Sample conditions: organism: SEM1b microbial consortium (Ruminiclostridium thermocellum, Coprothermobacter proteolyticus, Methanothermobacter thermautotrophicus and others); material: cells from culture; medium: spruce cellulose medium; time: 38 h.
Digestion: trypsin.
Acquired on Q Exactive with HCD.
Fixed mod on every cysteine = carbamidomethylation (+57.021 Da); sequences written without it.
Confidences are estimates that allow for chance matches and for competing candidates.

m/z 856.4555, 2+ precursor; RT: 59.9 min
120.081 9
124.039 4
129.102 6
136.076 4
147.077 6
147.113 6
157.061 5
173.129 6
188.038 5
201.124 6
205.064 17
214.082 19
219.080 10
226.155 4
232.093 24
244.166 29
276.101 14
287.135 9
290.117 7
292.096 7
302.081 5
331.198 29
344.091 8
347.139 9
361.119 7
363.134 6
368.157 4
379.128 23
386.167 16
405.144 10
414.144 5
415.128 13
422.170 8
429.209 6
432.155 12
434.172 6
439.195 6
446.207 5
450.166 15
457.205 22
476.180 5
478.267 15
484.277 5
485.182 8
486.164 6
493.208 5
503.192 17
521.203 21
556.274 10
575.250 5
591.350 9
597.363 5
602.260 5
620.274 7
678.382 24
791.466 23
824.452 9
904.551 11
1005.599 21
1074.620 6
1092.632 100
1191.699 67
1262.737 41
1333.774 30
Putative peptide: SSGM[Oxidation]AAVSTILSLFSPK (prob. 99%)
Mods: oxidation on M4; Monoisotopic mass: 1710.8862 Da; Precursor error: +6.0 ppm; Intensity explained: 86%; Bonds covered: 14 of 16; Protein's organism: Acetivibrio thermocellus; Measured neutral mass: 1710.896 Da; Order not fixed by the main ion series: S1-G3
Ions assigned: immonium F at 120.081; y_1-H2O at 129.102; a_2 at 147.077; y_1 at 147.113; b_2-H2O at 157.061; internal LS-CO at 173.129; internal LS at 201.124; internal GM[Oxidation] at 205.064; b_3-H2O at 214.082; internal M[Oxidation]A at 219.080; y_2-H2O at 226.155; b_3 at 232.093; y_2 at 244.166; internal GM[Oxidation]A at 276.101; internal M[Oxidation]AA at 290.117; internal SGM[Oxidation] at 292.096; y_3 at 331.198; internal GM[Oxidation]AA at 347.139; b_4-H2O at 361.119; internal SGM[Oxidation]A at 363.134; b_4 at 379.128; b_5-CH4SO at 386.167; a_5 at 422.170; b_5-H2O at 432.155; b_5 at 450.166; b_6-CH4SO at 457.205; y_4 at 478.267; a_6 at 493.208; b_6-H2O at 503.192; b_6 at 521.203; b_7-CH4SO at 556.274; y_5 at 591.350; b_7-H2O at 602.260; b_7 at 620.274; y_6 at 678.382; y_7 at 791.466; p-CH4SO²⁺ at 824.452; y_8 at 904.551; y_9 at 1005.599; y_10-H2O at 1074.620; y_10 at 1092.632; y_11 at 1191.699; y_12 at 1262.737; y_13 at 1333.774